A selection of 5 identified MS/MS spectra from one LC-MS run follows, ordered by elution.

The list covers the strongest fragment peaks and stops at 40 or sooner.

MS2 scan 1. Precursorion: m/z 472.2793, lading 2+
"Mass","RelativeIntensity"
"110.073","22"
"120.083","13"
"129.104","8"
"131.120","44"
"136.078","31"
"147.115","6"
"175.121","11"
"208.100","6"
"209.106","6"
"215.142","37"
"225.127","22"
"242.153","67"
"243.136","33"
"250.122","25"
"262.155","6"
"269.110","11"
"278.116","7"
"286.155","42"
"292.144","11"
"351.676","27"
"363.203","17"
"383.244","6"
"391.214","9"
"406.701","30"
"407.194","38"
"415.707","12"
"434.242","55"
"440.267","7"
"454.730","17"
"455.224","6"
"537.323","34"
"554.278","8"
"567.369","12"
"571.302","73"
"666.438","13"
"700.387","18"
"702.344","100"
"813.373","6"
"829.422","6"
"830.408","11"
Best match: NYVVIAHK (90%)
Formula: C44H70N12O11; Order taken from the database: N1-Y2, V4-H7
Peak assignments:
* 136.078 = imm. Y
* 250.122 = a2
* 110.073 = imm. H
* 666.438 = y6
* 567.369 = y5
* 278.116 = b2
* 147.115 = y1

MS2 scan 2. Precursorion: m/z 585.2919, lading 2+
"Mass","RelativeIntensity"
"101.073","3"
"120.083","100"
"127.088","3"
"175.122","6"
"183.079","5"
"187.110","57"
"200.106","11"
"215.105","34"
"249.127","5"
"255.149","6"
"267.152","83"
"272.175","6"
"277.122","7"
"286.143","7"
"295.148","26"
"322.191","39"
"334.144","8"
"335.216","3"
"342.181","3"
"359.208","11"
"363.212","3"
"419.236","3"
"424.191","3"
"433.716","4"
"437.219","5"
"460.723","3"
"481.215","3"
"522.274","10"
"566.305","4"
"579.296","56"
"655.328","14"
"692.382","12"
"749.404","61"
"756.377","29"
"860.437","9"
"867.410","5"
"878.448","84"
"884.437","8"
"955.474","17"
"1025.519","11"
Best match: DVAQTAFDFR (99%)
Formula: C52H76N14O17; Order taken from the database: D1-V2, A6-F7
Peak assignments:
* 120.083 = imm. F
* 187.110 = a2
* 322.191 = y2
* 215.105 = b2
* 756.377 = y6
* 955.474 = y8
* 655.328 = y5
* 200.106 = internal-AQ
* 884.437 = y7
* 334.144 = internal-AFD
* 286.143 = b3
* 175.122 = y1
* 437.219 = y3
* 867.410 = y7-NH3
* 433.716 = y7-H2O²⁺
* 481.215 = internal-AFDF
* 101.073 = imm. Q

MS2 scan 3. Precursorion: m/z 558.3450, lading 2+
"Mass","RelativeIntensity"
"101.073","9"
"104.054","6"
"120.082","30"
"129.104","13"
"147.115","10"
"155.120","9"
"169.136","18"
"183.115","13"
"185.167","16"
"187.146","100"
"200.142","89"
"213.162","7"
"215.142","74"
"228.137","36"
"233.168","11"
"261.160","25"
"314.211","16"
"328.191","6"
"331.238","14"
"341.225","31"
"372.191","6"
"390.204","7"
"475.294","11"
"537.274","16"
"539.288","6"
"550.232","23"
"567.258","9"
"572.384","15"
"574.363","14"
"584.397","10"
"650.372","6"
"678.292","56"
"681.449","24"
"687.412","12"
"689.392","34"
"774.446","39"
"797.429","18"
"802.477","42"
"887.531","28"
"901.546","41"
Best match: TLVIDVSQLK (99%)
Formula: C50H90N12O16; Order taken from the database: T1-L2, S7-L9
Peak assignments:
* 187.146 = a2
* 215.142 = b2
* 802.477 = y7
* 901.546 = y8
* 689.392 = y6
* 314.211 = b3
* 574.363 = y5
* 129.104 = y1-H2O
* 475.294 = y4
* 147.115 = y1
* 101.073 = imm. Q
* 328.191 = internal-VID
Probable second peptide in the scan: DRYDQPVFLFENK, 3+, precursor 557.62. Ions: y2 261.160, y3 390.204, y4 537.274, b4 550.232, b5 678.292, y6 797.429

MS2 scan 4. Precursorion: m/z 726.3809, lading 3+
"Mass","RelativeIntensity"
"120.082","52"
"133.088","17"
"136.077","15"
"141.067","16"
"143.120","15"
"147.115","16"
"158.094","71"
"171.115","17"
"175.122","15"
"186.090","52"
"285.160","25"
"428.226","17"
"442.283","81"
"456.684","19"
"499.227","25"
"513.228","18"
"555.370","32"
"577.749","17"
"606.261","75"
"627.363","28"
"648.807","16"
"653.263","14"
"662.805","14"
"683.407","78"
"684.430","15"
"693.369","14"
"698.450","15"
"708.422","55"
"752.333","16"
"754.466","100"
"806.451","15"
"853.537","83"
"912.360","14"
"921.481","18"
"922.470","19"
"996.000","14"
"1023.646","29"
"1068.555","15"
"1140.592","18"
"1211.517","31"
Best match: TPEM[Oxidation]HADNLEGIVAQIPGIR (99%)
Formula: C93H153N27O31S; Order taken from the database: T1-N8, A14-Q15, P17-I19
Peak assignments:
* 754.466 = y7
* 853.537 = y8
* 442.283 = y4
* 606.261 = b11²⁺
* 158.094 = y1-NH3
* 555.370 = y5
* 1211.517 = b11
* 1023.646 = y10
* 456.684 = b8²⁺
* 513.228 = b9²⁺
* 577.749 = b10²⁺
* 171.115 = a2
* 175.122 = y1
* 912.360 = b8
* 662.805 = b12²⁺

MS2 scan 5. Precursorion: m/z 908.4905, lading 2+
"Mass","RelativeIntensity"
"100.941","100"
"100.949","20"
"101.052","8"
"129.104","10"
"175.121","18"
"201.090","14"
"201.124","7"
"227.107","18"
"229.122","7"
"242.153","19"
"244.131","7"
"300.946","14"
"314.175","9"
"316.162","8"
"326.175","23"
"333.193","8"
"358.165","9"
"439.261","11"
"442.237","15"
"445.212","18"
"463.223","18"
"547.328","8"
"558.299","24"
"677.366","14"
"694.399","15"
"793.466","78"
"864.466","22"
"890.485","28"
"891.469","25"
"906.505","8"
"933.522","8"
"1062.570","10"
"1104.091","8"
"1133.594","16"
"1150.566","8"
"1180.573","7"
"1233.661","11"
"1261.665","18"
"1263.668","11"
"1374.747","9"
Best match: AELQIQAEAMTAALVEK (90%)
Formula: C78H134N20O27S; Order taken from the database: A1-E2, A9-K17
Peak assignments:
* 558.299 = y11-H2O²⁺
* 864.466 = y16-NH3²⁺
* 1261.665 = y12
* 1133.594 = y11
* 442.237 = b4
* 201.090 = b2
* 129.104 = y1-H2O
* 1062.570 = y10
* 314.175 = b3
* 1374.747 = y13
* 933.522 = y9

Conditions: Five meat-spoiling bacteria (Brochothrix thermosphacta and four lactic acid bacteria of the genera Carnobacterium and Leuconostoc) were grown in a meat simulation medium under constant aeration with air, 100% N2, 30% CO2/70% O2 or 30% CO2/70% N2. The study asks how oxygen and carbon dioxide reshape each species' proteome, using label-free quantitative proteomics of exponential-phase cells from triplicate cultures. Recorded for this sample: material: bacterial cells; medium: meat simulation medium; time: exponential growth phase. Enzyme used for proteolysis: trypsin. Note that the data were acquired on Q Exactive HF-X with HCD fragmentation.